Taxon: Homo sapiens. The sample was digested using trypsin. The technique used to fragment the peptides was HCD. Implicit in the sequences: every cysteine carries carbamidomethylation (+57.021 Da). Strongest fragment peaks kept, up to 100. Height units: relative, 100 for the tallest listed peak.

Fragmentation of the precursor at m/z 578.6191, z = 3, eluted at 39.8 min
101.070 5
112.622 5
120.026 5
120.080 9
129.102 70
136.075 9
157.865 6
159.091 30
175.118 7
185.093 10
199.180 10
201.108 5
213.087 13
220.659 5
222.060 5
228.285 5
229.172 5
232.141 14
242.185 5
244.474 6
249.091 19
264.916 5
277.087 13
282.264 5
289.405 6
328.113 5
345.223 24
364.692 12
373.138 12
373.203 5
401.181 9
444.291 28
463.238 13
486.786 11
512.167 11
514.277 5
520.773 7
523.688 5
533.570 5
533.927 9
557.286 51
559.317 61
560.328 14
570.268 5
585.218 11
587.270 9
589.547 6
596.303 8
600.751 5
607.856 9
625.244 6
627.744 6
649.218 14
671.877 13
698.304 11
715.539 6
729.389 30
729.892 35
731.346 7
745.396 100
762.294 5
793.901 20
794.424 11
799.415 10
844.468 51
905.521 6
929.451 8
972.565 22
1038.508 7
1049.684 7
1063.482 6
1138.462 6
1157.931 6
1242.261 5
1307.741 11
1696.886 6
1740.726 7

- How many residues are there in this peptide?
  Residue count: 14.

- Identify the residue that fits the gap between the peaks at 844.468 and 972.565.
  The interval measures 128.097 and matches lysine (K), residue mass 128.095.

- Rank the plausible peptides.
  M(+15.99)EDEQLKVWDVIGR, very strong, 99%

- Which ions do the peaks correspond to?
  y6 = 745.396 | y5 = 559.317 | p-CH4SO^3 = 557.286 | y7 = 844.468 | y12^2+i = 729.892 | y12^2 = 729.389 | W immonium = 159.091 | y4 = 444.291 | y3 = 345.223 | y8 = 972.565 | y13^2 = 793.901 | a2 = 249.091 | y2 = 232.141 | b5 = 649.218 | y11^2 = 671.877 | b2-CH4SO = 213.087 | b2 = 277.087 | y6-NH3^2 = 364.692 | b5-CH4SO = 585.218 | y8^2 = 486.786 | int. VWD = 401.181 | y1 = 175.118 | b6 = 762.294 | y6^2 = 373.203 | Q immonium = 101.070 | b3-CH4SO = 328.113 | int. LK = 242.185

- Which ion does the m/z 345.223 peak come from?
  m/z 345.223 = y3; the last 3 residues (IGR), charge 1+.